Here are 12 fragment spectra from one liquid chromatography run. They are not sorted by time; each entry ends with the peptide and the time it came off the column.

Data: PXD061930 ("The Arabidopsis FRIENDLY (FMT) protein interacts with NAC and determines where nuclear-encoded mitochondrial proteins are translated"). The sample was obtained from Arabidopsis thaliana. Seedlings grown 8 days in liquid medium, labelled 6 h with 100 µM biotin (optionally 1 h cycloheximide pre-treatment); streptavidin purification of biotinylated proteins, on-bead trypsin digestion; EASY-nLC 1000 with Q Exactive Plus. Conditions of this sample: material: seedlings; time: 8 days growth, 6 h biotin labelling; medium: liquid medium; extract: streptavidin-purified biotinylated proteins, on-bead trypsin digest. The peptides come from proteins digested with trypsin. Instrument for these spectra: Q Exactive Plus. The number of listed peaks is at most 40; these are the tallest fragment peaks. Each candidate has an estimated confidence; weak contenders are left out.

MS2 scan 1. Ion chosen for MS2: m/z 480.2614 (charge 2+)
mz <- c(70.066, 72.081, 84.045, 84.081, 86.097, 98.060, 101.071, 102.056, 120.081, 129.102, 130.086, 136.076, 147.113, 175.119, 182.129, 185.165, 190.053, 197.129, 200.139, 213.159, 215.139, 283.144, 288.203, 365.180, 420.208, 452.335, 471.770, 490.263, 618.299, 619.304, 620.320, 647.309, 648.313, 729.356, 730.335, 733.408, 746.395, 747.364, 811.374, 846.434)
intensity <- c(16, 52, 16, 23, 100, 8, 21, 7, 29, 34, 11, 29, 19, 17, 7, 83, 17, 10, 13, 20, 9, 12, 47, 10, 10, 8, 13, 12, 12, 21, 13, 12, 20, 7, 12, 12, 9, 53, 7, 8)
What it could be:
- LVQESDIR - 0.99
Annotation:
- imm(V), 72.081
- imm(E-H2O), 84.045
- imm(L/I), 86.097
- imm(Q), 101.071
- imm(E), 102.056
- y(1), 175.119
- a(2), 185.165
- b(2), 213.159
- y(2), 288.203
- y(6)-H2O^2, 365.180
- y(4), 490.263
- y(5), 619.304
- y(6)-H2O, 729.356
- y(6)-NH3, 730.335
- y(6), 747.364
- y(7), 846.434
Eluted at 45.7 min

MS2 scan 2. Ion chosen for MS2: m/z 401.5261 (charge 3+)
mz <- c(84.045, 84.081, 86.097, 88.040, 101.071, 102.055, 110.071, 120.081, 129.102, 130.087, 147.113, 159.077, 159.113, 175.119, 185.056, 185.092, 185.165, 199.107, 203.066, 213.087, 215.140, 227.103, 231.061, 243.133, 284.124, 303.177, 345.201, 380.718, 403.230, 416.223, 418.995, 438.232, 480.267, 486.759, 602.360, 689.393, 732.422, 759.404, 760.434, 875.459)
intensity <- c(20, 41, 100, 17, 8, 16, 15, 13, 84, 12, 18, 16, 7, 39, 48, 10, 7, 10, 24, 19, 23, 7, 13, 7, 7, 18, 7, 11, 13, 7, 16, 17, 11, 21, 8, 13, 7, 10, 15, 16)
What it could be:
- DDPDASAKLDR - 0.99
Annotation:
- imm(K-NH3), 84.081
- imm(L/I), 86.097
- a(1), 88.040
- int AS, 159.077
- y(1), 175.119
- int DP-CO, 185.092
- a(2), 203.066
- int DP, 213.087
- b(2), 231.061
- int PDA, 284.124
- y(6)^2, 345.201
- y(7)^2, 380.718
- y(3), 403.230
- y(8)^2, 438.232
- y(9)^2, 486.759
- y(5), 602.360
- y(6), 689.393
- y(7), 760.434
- y(8), 875.459
Eluted at 36.3 min

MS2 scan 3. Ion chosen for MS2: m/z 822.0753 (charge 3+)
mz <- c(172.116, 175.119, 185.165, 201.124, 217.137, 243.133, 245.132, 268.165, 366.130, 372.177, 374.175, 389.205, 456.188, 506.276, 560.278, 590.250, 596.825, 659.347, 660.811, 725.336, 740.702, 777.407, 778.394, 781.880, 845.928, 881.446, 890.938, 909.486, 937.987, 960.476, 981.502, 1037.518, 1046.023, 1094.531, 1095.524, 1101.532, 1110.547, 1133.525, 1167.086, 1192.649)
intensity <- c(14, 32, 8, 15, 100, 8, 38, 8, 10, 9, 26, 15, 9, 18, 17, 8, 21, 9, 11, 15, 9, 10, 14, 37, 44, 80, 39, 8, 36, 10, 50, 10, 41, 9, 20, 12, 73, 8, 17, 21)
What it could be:
- MLEESIAKLEGEEIDRDSIMR - 0.99
Annotation:
- y(1), 175.119
- int SI, 201.124
- a(2), 217.137
- int LE, 243.133
- b(2), 245.132
- int LEE, 372.177
- b(3), 374.175
- y(6)^2, 389.205
- y(4), 506.276
- b(5), 590.250
- y(11)^2, 660.811
- y(12)^2, 725.336
- y(19)^3, 740.702
- y(6), 777.407
- y(20)^3, 778.394
- y(13)^2, 781.880
- y(14)^2, 845.928
- y(15)^2, 881.446
- y(16)^2, 937.987
- y(17)^2, 981.502
- y(18)-NH3^2, 1037.518
- y(18)^2, 1046.023
- y(19)-H2O^2, 1101.532
- y(19)^2, 1110.547
- y(20)^2, 1167.086
Eluted at 121.1 min

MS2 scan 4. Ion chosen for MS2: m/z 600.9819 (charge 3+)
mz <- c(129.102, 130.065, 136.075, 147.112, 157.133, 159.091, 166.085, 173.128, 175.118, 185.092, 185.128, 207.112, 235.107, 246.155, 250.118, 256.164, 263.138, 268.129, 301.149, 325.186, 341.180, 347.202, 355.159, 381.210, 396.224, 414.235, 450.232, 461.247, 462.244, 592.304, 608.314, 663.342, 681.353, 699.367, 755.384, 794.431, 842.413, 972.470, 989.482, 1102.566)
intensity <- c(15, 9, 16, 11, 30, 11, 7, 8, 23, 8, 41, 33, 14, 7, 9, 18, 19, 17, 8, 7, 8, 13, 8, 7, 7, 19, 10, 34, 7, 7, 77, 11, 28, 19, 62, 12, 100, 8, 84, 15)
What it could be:
- LAAASPSTIFSFFNTAR - 0.99
Annotation:
- a(2), 157.133
- y(1), 175.118
- int SP, 185.092
- b(2), 185.128
- int FS-CO, 207.112
- int FS, 235.107
- y(2), 246.155
- b(3), 256.164
- int AAAS, 301.149
- y(3), 347.202
- b(5)-H2O, 396.224
- b(5), 414.235
- y(4), 461.247
- y(5), 608.314
- b(8)-H2O, 681.353
- b(8), 699.367
- y(6), 755.384
- y(7), 842.413
- y(8), 989.482
- y(9), 1102.566
Eluted at 135.9 min

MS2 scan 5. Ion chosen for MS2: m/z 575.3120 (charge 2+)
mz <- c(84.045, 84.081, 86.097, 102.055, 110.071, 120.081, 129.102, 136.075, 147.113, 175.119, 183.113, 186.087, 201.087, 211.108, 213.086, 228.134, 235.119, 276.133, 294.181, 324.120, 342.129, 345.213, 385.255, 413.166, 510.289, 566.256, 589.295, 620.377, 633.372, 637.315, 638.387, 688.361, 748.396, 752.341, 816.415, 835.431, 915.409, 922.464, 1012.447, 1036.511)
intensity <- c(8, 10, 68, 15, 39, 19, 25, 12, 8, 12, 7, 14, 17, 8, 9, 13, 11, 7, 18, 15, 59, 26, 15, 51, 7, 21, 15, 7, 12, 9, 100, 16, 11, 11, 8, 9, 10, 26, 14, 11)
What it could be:
- [Gln->pyro-Glu]-QTEAVPPVPTK - 0.99
Annotation:
- a(1), 84.045
- imm(K-NH3), 84.081
- imm(E), 102.055
- y(1)-H2O, 129.102
- y(1), 147.113
- b(2), 213.086
- int VPP, 294.181
- b(3)-H2O, 324.120
- b(3), 342.129
- y(3), 345.213
- b(4), 413.166
- y(6)-H2O, 620.377
- y(6), 638.387
Eluted at 78.1 min

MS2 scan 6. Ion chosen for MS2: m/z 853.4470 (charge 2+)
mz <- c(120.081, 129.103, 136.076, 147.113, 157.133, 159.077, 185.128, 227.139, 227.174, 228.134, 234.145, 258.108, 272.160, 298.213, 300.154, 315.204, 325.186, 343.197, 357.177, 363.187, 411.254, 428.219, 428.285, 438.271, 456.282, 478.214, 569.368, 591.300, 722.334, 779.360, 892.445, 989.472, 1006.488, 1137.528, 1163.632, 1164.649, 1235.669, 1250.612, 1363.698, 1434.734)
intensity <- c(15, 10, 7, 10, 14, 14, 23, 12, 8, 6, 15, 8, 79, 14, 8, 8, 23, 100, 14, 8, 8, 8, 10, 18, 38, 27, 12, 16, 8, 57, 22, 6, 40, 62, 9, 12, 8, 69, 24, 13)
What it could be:
- SALAILMNLGMIDESK - 0.99
Annotation:
- y(1)-H2O, 129.103
- y(1), 147.113
- int AL-CO, 157.133
- b(2), 159.077
- int AL, 185.128
- int IL, 227.174
- int NL, 228.134
- y(2), 234.145
- b(3), 272.160
- int LAI, 298.213
- a(4), 315.204
- b(4)-H2O, 325.186
- b(4), 343.197
- y(3), 363.187
- a(5), 428.285
- b(5)-H2O, 438.271
- b(5), 456.282
- y(4), 478.214
- b(6), 569.368
- y(5), 591.300
- y(6), 722.334
- y(7), 779.360
- y(8), 892.445
- y(9), 1006.488
- y(10), 1137.528
- y(11), 1250.612
- y(12), 1363.698
- y(13), 1434.734
Eluted at 138.1 min

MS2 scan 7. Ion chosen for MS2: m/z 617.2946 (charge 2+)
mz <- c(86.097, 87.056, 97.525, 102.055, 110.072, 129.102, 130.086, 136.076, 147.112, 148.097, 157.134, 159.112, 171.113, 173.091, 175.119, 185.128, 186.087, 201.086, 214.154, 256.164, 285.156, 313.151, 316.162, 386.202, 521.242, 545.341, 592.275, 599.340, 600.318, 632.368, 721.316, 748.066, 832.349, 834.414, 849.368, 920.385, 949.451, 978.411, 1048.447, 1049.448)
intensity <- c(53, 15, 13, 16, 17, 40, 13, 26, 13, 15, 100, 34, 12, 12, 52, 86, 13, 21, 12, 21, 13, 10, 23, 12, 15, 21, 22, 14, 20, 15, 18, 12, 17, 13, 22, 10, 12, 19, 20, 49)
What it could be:
- ALAEQEANMEK - 0.99
Annotation:
- imm(L/I), 86.097
- imm(N), 87.056
- imm(E), 102.055
- y(1)-H2O, 129.102
- y(1)-NH3, 130.086
- y(1), 147.112
- a(2), 157.134
- int AE-CO, 173.091
- b(2), 185.128
- int AN, 186.087
- int AE, 201.086
- b(3), 256.164
- y(4), 521.242
- y(5), 592.275
- y(6), 721.316
- y(7)-NH3, 832.349
- y(7), 849.368
- y(8), 978.411
- y(9), 1049.448
Eluted at 48.0 min

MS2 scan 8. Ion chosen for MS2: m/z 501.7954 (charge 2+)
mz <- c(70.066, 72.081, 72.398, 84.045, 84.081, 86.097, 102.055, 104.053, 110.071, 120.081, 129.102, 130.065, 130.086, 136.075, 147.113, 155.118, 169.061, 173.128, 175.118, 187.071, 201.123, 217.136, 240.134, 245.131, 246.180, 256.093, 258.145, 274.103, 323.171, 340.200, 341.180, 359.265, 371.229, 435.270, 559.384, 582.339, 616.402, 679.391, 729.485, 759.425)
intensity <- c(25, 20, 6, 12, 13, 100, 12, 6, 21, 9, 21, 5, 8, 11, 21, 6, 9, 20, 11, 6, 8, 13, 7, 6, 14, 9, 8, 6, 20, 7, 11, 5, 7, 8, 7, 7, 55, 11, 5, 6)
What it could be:
- EGSIGSLLVK - 0.99
Annotation:
- imm(V), 72.081
- imm(E-H2O), 84.045
- imm(K-NH3), 84.081
- imm(L/I), 86.097
- a(1), 102.055
- y(1)-H2O, 129.102
- y(1)-NH3, 130.086
- y(1), 147.113
- b(2)-H2O, 169.061
- int SI-CO, 173.128
- b(2), 187.071
- int SI, 201.123
- int GSI-H2O, 240.134
- y(2), 246.180
- b(3)-H2O, 256.093
- int GSI, 258.145
- b(3), 274.103
- y(3), 359.265
- int IGSL, 371.229
- y(5), 559.384
- y(6), 616.402
- y(7), 729.485
Eluted at 85.7 min

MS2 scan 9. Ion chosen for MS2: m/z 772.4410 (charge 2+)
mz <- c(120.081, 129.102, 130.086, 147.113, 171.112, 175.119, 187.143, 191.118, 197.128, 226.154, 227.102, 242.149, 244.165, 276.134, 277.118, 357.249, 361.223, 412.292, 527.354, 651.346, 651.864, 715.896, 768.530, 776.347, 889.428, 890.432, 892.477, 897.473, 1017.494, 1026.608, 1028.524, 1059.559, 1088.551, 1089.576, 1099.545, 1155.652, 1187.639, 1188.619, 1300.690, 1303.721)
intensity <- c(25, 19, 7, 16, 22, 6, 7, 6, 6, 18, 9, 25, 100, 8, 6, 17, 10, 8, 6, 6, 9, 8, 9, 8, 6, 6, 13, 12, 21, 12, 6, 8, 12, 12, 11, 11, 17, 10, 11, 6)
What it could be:
- IGAFEEELKAVLPK - 0.99
Annotation:
- imm(F), 120.081
- y(1)-H2O, 129.102
- y(1)-NH3, 130.086
- y(1), 147.113
- b(2), 171.112
- y(2)-H2O, 226.154
- b(3), 242.149
- y(2), 244.165
- int GAF, 276.134
- int FE, 277.118
- y(3), 357.249
- int LKAV, 412.292
- y(5), 527.354
- y(11)^2, 651.864
- y(13)^2, 715.896
- y(7), 768.530
- b(7), 776.347
- b(8), 889.428
- b(8) 13C, 890.432
- y(9), 1026.608
- b(10), 1088.551
- y(10), 1155.652
- b(11), 1187.639
- b(12), 1300.690
Eluted at 125.8 min

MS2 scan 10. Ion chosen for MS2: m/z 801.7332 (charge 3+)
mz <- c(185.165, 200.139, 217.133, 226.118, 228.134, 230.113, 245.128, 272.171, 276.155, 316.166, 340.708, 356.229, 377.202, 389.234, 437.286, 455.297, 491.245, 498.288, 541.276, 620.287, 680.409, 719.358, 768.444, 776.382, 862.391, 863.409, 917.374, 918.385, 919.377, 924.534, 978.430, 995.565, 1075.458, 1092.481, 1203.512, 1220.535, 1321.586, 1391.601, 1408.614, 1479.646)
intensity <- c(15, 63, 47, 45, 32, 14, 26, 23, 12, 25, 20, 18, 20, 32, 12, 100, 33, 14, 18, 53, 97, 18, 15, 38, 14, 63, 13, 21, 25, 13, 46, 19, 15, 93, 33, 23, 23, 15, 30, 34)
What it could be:
- NLKVPQPFASTQNDSGVENTEK - 0.99
Annotation:
- a(2), 200.139
- int PF-CO, 217.133
- int PQ, 226.118
- b(2), 228.134
- int TQ, 230.113
- int PF, 245.128
- y(2), 276.155
- int PFA, 316.166
- b(6)^2, 340.708
- b(3), 356.229
- y(3), 377.202
- b(7)^2, 389.234
- b(4)-H2O, 437.286
- b(4), 455.297
- y(4), 491.245
- b(9)^2, 498.288
- int PQPFA, 541.276
- y(5), 620.287
- b(6), 680.409
- y(6), 719.358
- y(7), 776.382
- y(16)^2, 862.391
- y(8), 863.409
- b(8), 924.534
- y(9), 978.430
- b(9), 995.565
- y(10)-NH3, 1075.458
- y(10), 1092.481
- y(11)-NH3, 1203.512
- y(11), 1220.535
- y(12), 1321.586
- y(13)-NH3, 1391.601
- y(13), 1408.614
- y(14), 1479.646
Eluted at 86.7 min

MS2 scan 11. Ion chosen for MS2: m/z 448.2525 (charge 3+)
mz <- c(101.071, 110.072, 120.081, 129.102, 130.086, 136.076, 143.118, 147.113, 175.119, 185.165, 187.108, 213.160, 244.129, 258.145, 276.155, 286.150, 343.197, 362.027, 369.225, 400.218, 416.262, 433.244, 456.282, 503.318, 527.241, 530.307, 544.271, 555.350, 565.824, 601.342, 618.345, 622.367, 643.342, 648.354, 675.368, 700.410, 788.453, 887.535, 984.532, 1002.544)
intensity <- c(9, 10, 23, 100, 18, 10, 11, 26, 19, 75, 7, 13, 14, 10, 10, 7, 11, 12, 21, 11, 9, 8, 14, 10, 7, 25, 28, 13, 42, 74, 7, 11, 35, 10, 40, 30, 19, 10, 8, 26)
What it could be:
- KDATQVVANLQR - 0.99
Annotation:
- imm(Q), 101.071
- y(1), 175.119
- b(2), 244.129
- y(2)-NH3, 286.150
- int ATQV, 400.218
- y(3), 416.262
- b(5)-NH3, 527.241
- y(4), 530.307
- b(5), 544.271
- y(5), 601.342
- b(6), 643.342
- y(6), 700.410
Probably co-isolated: VIKDVLGDKVEK (3+), giving y(1) 147.113, b(2) 213.160, y(2) 276.155, b(4) 456.282, y(4) 503.318, b(5) 555.350, y(5) 618.345, y(6) 675.368, y(7) 788.453, y(9) 1002.544
Eluted at 60.3 min

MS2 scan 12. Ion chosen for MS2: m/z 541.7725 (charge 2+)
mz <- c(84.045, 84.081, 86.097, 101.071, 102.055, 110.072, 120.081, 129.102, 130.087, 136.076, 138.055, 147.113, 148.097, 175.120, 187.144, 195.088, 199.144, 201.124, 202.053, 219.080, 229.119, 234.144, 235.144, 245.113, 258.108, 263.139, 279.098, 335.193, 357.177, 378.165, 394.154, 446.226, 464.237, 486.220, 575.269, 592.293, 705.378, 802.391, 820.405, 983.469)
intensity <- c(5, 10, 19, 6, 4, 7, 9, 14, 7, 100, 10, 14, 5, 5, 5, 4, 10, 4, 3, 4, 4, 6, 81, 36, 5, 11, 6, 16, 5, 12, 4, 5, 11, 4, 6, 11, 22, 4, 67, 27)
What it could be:
- VYDLQETSK - 0.99
Annotation:
- imm(E-H2O), 84.045
- imm(K-NH3), 84.081
- imm(L/I), 86.097
- imm(Q), 101.071
- imm(E), 102.055
- y(1)-H2O, 129.102
- y(1)-NH3, 130.087
- imm(Y), 136.076
- y(1), 147.113
- int DL-CO, 201.124
- int DL, 229.119
- y(2), 234.144
- a(2), 235.144
- int QE, 258.108
- b(2), 263.139
- int YD, 279.098
- y(3), 335.193
- int DLQ, 357.177
- b(3), 378.165
- y(4)-H2O, 446.226
- y(4), 464.237
- int DLQE, 486.220
- y(5)-NH3, 575.269
- y(5), 592.293
- y(6), 705.378
- y(7)-H2O, 802.391
- y(7), 820.405
- y(8), 983.469
Eluted at 51.0 min